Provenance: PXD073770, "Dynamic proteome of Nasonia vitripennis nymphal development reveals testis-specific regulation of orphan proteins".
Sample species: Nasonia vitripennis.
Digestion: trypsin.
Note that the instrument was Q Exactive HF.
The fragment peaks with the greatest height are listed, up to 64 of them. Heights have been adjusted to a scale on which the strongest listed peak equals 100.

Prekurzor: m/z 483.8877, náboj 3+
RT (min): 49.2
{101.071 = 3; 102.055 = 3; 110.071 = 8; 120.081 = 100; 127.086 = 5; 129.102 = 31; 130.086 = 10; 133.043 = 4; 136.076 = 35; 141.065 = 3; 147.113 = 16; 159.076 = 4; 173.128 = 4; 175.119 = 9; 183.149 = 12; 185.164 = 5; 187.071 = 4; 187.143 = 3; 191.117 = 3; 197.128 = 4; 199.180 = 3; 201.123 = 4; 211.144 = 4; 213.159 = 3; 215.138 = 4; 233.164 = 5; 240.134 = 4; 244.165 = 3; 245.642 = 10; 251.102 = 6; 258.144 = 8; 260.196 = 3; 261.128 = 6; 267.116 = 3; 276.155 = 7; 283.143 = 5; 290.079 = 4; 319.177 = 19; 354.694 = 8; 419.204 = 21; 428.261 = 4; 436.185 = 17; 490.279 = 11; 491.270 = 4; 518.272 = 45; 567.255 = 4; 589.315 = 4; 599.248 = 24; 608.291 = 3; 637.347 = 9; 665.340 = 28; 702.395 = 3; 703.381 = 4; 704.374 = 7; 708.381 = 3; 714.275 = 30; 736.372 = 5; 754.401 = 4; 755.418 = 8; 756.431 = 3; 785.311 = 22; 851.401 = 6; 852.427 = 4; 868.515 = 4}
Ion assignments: 147.113 is y(1) +K, 276.155 is y(2) +E, 436.185 is y(3) +C[Carbamidomethyl], 599.248 is y(4) +Y, 714.275 is y(5) +D, 785.311 is y(6) +A, 419.204 is b(3) +FRD, 518.272 is b(4) +V, 665.340 is b(5) +F, 736.372 is b(6) +A, 851.401 is b(7) +D, 129.102 is y(1)-H2O, 130.086 is y(1)-NH3, 258.144 is y(2)-H2O, 490.279 is a(4), 637.347 is a(5), 708.381 is a(6), 159.076 is internal AD-CO, 187.071 is internal AD, 290.079 is internal C[Carbamidomethyl]E, 102.055 is immonium E, 120.081 is immonium F, 133.043 is immonium C(cam), 136.076 is immonium Y
Interpretation: FRDVFADYC[Carbamidomethyl]EK (confidence 0.99)
Modified residues: carbamidomethylation on C9; Elemental formula: C65H92N16O20S; Matched intensity: 68%; Protein's organism: Nasonia vitripennis; Observed mass: 1448.641 Da